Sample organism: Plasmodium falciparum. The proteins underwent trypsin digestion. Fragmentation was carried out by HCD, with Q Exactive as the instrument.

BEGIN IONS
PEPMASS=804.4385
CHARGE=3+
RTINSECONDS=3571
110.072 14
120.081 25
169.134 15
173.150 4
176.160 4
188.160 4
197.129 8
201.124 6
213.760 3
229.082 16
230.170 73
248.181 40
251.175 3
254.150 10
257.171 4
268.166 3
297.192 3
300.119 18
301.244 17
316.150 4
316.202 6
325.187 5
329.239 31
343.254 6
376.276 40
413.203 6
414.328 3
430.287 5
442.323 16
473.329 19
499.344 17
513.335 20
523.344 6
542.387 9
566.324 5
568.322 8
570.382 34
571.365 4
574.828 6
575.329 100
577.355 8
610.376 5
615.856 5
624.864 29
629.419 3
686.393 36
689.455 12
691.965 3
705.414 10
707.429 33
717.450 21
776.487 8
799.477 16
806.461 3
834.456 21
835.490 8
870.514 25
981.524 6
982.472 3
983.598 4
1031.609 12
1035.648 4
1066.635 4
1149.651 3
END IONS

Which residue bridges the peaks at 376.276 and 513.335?
The observed gap, 137.059, agrees with the residue mass of histidine (H), 137.059.

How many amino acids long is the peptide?
17 amino acid residues.

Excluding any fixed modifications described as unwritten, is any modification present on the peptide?
Yes. To be listed: a TMT 6/10/11-plex tag on the N-terminus and a TMT 6/10/11-plex tag on K17.

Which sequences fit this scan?
[TMT6plex]-VIEDIALTVDIEENDHK[TMT6plex]
ID confidence: high, 99%
Other contenders: nothing close

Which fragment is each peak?
230.170 -> intact tag, 376.276 -> y1, 686.393 -> b4, 329.239 -> b1, 870.514 -> b6, 513.335 -> y2, 301.244 -> a1, 442.323 -> b2, 799.477 -> b5, 110.072 -> Imm-H, 571.365 -> b3, 983.598 -> b7, 257.171 -> y2 2+, 1066.635 -> b8-H2O, 316.150 -> internal TVD, 414.328 -> a2, 982.472 -> y6-H2O

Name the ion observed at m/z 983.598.
The peak at m/z 983.598 is the ion b7, which here means the first 7 residues (VIEDIAL), charge 1+.

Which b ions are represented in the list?
b1, b2, b3, b4, b5, b6 and b7.

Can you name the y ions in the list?
y1 and y2.

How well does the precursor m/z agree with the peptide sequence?
Theory gives m/z 804.4405; the error is then -2.5 ppm.